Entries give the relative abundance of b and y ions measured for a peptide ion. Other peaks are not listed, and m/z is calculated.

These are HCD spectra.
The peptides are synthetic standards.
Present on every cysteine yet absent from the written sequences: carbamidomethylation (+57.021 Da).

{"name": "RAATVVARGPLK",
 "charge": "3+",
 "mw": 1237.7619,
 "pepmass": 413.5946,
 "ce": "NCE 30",
 "data": [[147.113, 54.3, "y1"], [228.146, 1.4, "b2"], [260.197, 2.9, "y2"], [299.183, 5.7, "b3"], [321.208, 1.4, "y6²⁺"], [370.742, 7.1, "y7²⁺"], [400.230, 35.7, "b4"], [414.271, 45.7, "y4"], [441.767, 52.9, "b9²⁺"], [490.293, 12.9, "b10²⁺"], [499.299, 41.4, "b5"], [546.835, 100.0, "b11²⁺"], [570.372, 5.7, "y5"], [598.367, 4.3, "b6"], [641.409, 21.4, "y6"], [740.478, 17.1, "y7"], [839.546, 1.4, "y8"]]}

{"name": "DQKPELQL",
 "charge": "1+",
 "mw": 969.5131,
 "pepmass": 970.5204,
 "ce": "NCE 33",
 "data": [[244.093, 23.0, "b2"], [260.160, 15.0, "y2"], [372.188, 6.0, "b3"], [373.245, 18.0, "y3"], [469.241, 12.0, "b4"], [502.287, 2.0, "y4"], [598.283, 11.0, "b5"], [599.340, 100.0, "y5"], [711.367, 18.0, "b6"], [727.435, 22.0, "y6"], [839.426, 9.0, "b7"], [855.493, 6.0, "y7"]]}

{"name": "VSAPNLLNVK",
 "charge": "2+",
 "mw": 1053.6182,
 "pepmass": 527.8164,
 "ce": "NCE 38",
 "data": [[147.113, 20.5, "y1"], [187.108, 33.3, "b2"], [246.181, 14.1, "y2"], [258.145, 1.3, "b3"], [360.224, 53.9, "y3"], [399.248, 100.0, "y7²⁺"], [434.766, 3.8, "y8²⁺"], [473.308, 47.4, "y4"], [586.392, 38.5, "y5"], [700.435, 60.3, "y6"], [797.488, 87.2, "y7"], [809.452, 2.6, "b8"], [868.525, 19.2, "y8"], [955.557, 25.6, "y9"]]}

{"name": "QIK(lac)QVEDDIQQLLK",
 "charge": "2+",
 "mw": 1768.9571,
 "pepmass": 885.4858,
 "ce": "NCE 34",
 "data": [[147.113, 25.8, "y1"], [242.150, 55.0, "b2"], [260.197, 34.5, "y2"], [373.281, 43.9, "y3"], [442.266, 67.0, "b3"], [501.340, 42.9, "y4"], [629.398, 30.0, "y5"], [742.482, 30.8, "y6"], [857.509, 24.6, "y7"], [972.536, 40.1, "y8"], [1101.579, 100.0, "y9"], [1200.647, 77.8, "y10"], [1328.706, 32.9, "y11"], [1528.822, 49.6, "y12"]]}

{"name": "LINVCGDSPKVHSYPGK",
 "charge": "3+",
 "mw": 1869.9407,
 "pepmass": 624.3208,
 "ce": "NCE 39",
 "data": [[147.113, 24.0, "y1"], [204.134, 34.0, "y2"], [227.175, 22.0, "b2"], [301.187, 100.0, "y3"], [341.218, 16.0, "b3"], [464.250, 14.0, "y4"], [506.782, 4.0, "y9²⁺"], [550.298, 5.0, "y10²⁺"], [551.282, 10.0, "y5"], [592.311, 2.0, "b11²⁺"], [600.317, 2.0, "b5"], [636.323, 6.0, "y12²⁺"], [657.339, 2.0, "b6"], [688.341, 16.0, "y6"], [716.338, 13.0, "y13²⁺"], [787.410, 5.0, "y7"], [879.436, 2.0, "y16²⁺"], [1012.557, 9.0, "y9"], [1099.589, 6.0, "y10"], [1271.638, 7.0, "y12"], [1431.669, 5.0, "y13"]]}

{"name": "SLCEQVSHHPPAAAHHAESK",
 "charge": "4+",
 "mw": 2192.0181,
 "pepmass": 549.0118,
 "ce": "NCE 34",
 "data": [[147.113, 12.1, "y1"], [201.123, 34.8, "b2"], [234.145, 43.0, "y2"], [361.154, 9.5, "b3"], [363.187, 11.2, "y3"], [434.225, 23.0, "y4"], [461.230, 7.0, "y9²⁺"], [509.757, 19.3, "y10²⁺"], [558.283, 100.0, "y11²⁺"], [571.283, 28.2, "y5"], [626.813, 15.0, "y12²⁺"], [664.975, 33.7, "y18³⁺"], [708.342, 10.3, "y6"], [738.858, 20.1, "y14²⁺"], [852.422, 9.5, "y16²⁺"], [921.454, 12.7, "y9"], [1018.506, 22.3, "y10"], [1115.559, 56.5, "y11"]]}

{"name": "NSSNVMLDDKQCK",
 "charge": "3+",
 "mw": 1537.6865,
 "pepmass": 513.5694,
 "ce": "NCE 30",
 "data": [[147.113, 33.0, "y1"], [202.082, 76.0, "b2"], [282.152, 6.0, "y4²⁺"], [289.114, 11.0, "b3"], [307.143, 17.0, "y2"], [339.666, 39.0, "y5²⁺"], [397.179, 20.0, "y6²⁺"], [435.202, 19.0, "y3"], [453.721, 56.0, "y7²⁺"], [502.226, 16.0, "b5"], [519.241, 100.0, "y8²⁺"], [563.297, 14.0, "y4"], [568.776, 39.0, "y9²⁺"], [625.797, 45.0, "y10²⁺"], [669.313, 71.0, "y11²⁺"], [678.324, 30.0, "y5"], [712.829, 41.0, "y12²⁺"], [793.351, 64.0, "y6"], [906.435, 68.0, "y7"], [1037.475, 68.0, "y8"], [1136.544, 6.0, "y9"]]}